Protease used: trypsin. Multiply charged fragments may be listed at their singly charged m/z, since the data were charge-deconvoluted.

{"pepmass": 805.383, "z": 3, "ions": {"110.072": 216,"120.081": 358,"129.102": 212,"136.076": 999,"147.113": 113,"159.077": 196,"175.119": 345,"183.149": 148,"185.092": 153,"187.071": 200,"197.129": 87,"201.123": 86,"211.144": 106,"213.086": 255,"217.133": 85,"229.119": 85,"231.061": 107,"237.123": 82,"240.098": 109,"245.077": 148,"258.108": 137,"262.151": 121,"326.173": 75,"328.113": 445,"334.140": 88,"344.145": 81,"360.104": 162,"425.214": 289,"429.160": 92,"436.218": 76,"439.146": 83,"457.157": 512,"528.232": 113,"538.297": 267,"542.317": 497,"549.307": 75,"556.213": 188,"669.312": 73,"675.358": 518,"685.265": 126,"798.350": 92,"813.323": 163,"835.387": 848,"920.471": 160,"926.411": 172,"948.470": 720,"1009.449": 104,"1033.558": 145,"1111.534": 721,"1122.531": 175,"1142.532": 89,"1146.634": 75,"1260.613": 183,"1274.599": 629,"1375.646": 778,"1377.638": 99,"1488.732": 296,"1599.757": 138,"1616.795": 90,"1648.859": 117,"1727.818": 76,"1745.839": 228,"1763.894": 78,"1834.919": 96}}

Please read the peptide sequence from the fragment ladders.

The precursor appears at m/z 805.383 with charge 3+; its neutral mass is 2413.127 Da.

With water plus a proton (19.018) as the starting point, the y ladder from the C-terminus reads:
y1 175.119: +156.101 = R
y2 262.151: +87.032 = S
y3 425.214: +163.063 = Y
y4 538.297: +113.083 = L/I
y5 675.358: +137.061 = H
y6 835.387: +160.029 = C(+57.02)
y7 948.470: +113.083 = L/I
y8 1111.534: +163.064 = Y
y9 1274.599: +163.065 = Y
y10 1375.646: +101.047 = T
y11 1488.732: +113.086 = L/I
y12 1616.795: +128.063 = Q
y13 1745.839: +129.044 = E
Subtract the last y ion from the whole peptide (MH+): 668.30 = a gap that this step does not resolve

Start at 1.007 (a proton) and follow the b series from the N-terminus:
b2 211.144: +210.137 = possibly L/I + P
b3 326.173: +115.029 = D
b 669.312: +343.139 = a gap that this step does not resolve
b 798.350: +129.038 = E
b 926.411: +128.061 = Q

Result: [210.137 Da]D[343.139 Da]EQLTYYLC(cam)HLYSR, incomplete where a mass is shown. Any L could be I.

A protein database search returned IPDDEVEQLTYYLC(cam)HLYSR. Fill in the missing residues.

210.137 = IP (calculated 210.137)
343.139 = DEV (calculated 343.138)
Whole peptide: calculated 2413.126 Da, measured 2413.127.

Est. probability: 99%
Identified fragments:
- 110.072: immonium H
- 136.076: immonium Y
- 175.119: y_1
- 183.149: a_2
- 185.092: PD-CO internal
- 201.123: EV-CO internal
- 211.144: b_2
- 213.086: PD internal
- 229.119: EV internal
- 231.061: DD internal
- 240.098: EQ-H2O internal
- 245.077: DE internal
- 258.108: EQ internal
- 262.151: y_2
- 326.173: b_3
- 328.113: PDD internal
- 344.145: DEV internal
- 360.104: DDE internal
- 425.214: y_3
- 457.157: PDDE internal
- 538.297: y_4
- 669.312: b_6
- 675.358: y_5
- 685.265: PDDEVE internal
- 798.350: b_7
- 835.387: y_6
- 926.411: b_8
- 948.470: y_7
- 1111.534: y_8
- 1122.531: b_10-H2O
- 1274.599: y_9
- 1375.646: y_10
- 1488.732: y_11
- 1599.757: y_12-NH3
- 1616.795: y_12
- 1727.818: y_13-H2O
- 1745.839: y_13